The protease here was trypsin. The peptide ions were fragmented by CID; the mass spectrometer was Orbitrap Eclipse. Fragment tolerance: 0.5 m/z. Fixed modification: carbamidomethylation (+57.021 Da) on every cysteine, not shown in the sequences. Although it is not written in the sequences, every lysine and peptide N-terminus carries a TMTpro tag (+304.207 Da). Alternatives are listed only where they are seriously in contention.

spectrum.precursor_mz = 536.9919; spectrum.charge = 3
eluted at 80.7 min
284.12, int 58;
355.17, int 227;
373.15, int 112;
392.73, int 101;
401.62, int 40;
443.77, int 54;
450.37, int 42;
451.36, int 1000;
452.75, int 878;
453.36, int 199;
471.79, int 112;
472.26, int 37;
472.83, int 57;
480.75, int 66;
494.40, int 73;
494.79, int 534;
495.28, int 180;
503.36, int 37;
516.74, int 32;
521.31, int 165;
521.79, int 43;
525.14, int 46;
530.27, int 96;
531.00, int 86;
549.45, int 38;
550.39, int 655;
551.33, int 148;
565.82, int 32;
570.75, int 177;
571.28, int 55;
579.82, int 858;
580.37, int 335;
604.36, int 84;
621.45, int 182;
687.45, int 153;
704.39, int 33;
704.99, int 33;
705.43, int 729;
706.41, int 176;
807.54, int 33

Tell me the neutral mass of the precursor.
Applying (m/z − 1.00728) × 3 yields 1607.954 Da.

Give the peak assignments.
mz,ion
451.36,y1
452.75,y5++
579.82,b8++
705.43,b4
550.39,y2
494.79,b6++
621.45,y3
570.75,b8-H2O++
706.41,b4 13C
521.31,b7-H2O++
687.45,b4-H2O
551.33,y2 13C
392.73,b5-H2O++
530.27,b7++
604.36,b3
503.36,y6++
807.54,y4

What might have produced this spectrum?
DLATPWAVK
Probability correct: 99%

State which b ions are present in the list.
b3, b4, b6, b7 and b8.

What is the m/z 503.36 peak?
m/z 503.36 is labelled y6++, which refers to the last 6 residues (TPWAVK), charge 2+.